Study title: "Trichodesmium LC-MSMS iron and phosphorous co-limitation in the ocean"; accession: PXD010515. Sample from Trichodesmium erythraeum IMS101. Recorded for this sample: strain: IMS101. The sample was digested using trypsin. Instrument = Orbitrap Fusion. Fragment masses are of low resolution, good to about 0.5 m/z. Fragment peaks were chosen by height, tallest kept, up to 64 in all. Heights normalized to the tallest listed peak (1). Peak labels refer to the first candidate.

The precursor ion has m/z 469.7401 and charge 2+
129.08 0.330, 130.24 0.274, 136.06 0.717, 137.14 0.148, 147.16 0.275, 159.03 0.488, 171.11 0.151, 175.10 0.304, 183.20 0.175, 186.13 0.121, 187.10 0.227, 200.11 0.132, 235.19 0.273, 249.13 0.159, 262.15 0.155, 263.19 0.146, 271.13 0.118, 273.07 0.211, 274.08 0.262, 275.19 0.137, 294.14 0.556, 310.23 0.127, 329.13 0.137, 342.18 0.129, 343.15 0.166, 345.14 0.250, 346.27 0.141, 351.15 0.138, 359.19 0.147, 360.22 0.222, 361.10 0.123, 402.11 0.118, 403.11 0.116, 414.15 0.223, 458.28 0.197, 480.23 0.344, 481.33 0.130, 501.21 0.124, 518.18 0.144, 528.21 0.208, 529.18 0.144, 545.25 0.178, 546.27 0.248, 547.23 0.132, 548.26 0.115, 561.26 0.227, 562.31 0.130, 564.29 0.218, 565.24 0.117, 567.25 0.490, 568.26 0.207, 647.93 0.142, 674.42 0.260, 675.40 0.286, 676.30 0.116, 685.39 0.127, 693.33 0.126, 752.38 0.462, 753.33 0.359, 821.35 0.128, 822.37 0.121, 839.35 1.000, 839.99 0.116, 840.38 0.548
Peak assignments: 147.16: y1 +K, 294.14: y2 +F, 480.23: y3 +W, 567.25: y4 +S, 752.38: y6 +GQ, 839.35: y7 +S, 187.10: b2 +VS, 129.08: y1-H2O, 821.35: y7-H2O, 159.03: immonium W, 481.33: y3 iso1, 568.26: y4 iso1
Candidates, best first:
#1 VSGQSWFK - 0.99
Backbone bonds with an ion: 6 of 7
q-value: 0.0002
From protein: HEAT domain containing protein (Tery_5046, Q10UX0)
Organism: Trichodesmium erythraeum
Precursor neutral mass: 937.466 Da